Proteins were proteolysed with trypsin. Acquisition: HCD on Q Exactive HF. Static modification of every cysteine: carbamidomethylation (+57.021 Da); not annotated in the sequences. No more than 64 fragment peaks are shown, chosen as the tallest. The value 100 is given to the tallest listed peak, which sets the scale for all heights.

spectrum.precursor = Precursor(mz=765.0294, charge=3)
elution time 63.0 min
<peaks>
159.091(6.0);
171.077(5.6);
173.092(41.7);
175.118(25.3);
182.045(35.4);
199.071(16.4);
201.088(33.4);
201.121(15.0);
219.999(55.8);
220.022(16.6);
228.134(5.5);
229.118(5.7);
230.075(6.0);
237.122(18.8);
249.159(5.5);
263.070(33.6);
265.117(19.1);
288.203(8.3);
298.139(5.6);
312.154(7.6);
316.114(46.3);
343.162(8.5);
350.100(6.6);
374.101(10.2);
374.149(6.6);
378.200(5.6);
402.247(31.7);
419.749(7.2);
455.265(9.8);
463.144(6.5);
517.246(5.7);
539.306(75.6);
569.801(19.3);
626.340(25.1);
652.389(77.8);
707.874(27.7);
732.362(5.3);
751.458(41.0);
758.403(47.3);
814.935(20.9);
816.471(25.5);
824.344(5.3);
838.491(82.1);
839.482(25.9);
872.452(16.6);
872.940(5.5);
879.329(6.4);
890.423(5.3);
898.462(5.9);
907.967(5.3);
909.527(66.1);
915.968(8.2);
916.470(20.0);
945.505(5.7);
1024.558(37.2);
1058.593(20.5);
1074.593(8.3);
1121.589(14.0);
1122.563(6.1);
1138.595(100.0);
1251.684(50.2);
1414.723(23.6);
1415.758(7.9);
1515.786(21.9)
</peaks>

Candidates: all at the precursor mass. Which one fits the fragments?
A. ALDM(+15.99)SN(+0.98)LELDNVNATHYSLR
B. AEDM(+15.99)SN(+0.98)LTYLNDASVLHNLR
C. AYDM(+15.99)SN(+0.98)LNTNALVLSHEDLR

It is B, AEDM(+15.99)SN(+0.98)LTYLNDASVLHNLR. b and y ions matched to peaks: 2 for A, 26 for B and 2 for C.

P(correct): 0.99
Peak annotations: 173.092 -> a2+, 175.118 -> y1+, 201.088 -> b2+, 201.121 -> int. N(+0.98)L-CO, 228.134 -> int. LN, 229.118 -> int. N(+0.98)L, 230.075 -> int. ND, 237.122 -> int. TY-CO, 263.070 -> int. DM(+15.99), 265.117 -> int. TY, 288.203 -> y2+, 316.114 -> b3+, 343.162 -> int. LND, 350.100 -> int. DM(+15.99)S, 378.200 -> int. LTY, 402.247 -> y3+, 419.749 -> y7++, 455.265 -> y8++, 463.144 -> b4+, 539.306 -> y4+, 569.801 -> y10++, 626.340 -> y11++, 652.389 -> y5+, 707.874 -> y12++, 751.458 -> y6+, 758.403 -> y13++, 814.935 -> y14++, 838.491 -> y7+, 872.452 -> y15++, 879.329 -> b8+, 909.527 -> y8+, 915.968 -> y16++, 1024.558 -> y9+, 1138.595 -> y10+, 1251.684 -> y11+, 1414.723 -> y12+, 1515.786 -> y13+